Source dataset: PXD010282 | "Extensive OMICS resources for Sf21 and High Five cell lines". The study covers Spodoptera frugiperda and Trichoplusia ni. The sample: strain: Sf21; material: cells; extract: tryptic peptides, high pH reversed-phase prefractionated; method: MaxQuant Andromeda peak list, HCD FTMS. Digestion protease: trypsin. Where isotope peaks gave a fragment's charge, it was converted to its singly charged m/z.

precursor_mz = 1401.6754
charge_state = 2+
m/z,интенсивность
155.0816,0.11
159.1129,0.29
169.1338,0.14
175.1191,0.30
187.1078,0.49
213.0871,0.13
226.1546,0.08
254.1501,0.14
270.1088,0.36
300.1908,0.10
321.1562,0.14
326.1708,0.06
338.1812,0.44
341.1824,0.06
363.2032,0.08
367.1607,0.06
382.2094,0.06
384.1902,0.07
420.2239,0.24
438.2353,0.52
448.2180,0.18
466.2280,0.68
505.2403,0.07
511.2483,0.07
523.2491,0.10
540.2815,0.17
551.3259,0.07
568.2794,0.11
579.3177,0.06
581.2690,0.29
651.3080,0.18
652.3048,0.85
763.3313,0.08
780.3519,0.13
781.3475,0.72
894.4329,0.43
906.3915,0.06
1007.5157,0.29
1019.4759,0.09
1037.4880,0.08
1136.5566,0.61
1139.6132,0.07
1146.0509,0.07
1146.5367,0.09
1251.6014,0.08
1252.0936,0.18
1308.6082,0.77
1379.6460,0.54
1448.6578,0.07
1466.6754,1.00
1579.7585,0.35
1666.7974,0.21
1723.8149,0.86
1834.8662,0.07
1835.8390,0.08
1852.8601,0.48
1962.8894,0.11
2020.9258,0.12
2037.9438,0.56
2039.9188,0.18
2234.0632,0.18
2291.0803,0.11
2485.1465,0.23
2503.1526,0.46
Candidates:
1. SVLPDGPVGQEGSLSAGDELLEANEYR (99%)
Mods: none | Elemental formula: C119H188N32O46 | Calculated monoisotopic mass: 2801.3355 Da | Precursor error: +0.2 ppm | Intensity explained: 83% | Order taken from the database: S1-V2, P4-D5, P7-V8, G9-Q10, G17-D18, N24-E25
Peak assignments:
internal-GP	155.0816
a2	159.1129
y1	175.1191
b2	187.1078
internal-PD	213.0871
internal-GPV	254.1501
internal-PDG	270.1088
b3	300.1908
y2-NH3	321.1562
internal-LPD	326.1708
y2	338.1812
internal-PDGP	367.1607
internal-PVGQ	382.2094
internal-PDGPV	466.2280
internal-PVGQE	511.2483
internal-PDGPVG	523.2491
y4	581.2690
y5	652.3048
y6-H2O	763.3313
y6	781.3475
y7	894.4329
y8	1007.5157
y19 2+	1019.4759
b12	1136.5566
y22 2+	1146.0509
y24 2+	1252.0936
y11	1308.6082
y12	1379.6460
y13-H2O	1448.6578
y13	1466.6754
y14	1579.7585
b18	1666.7974
y16	1723.8149
y17-NH3	1835.8390
y17	1852.8601
y18-H2O	1962.8894
y19-NH3	2020.9258
y19	2037.9438
y21	2234.0632
y22	2291.0803
y24-H2O	2485.1465
y24	2503.1526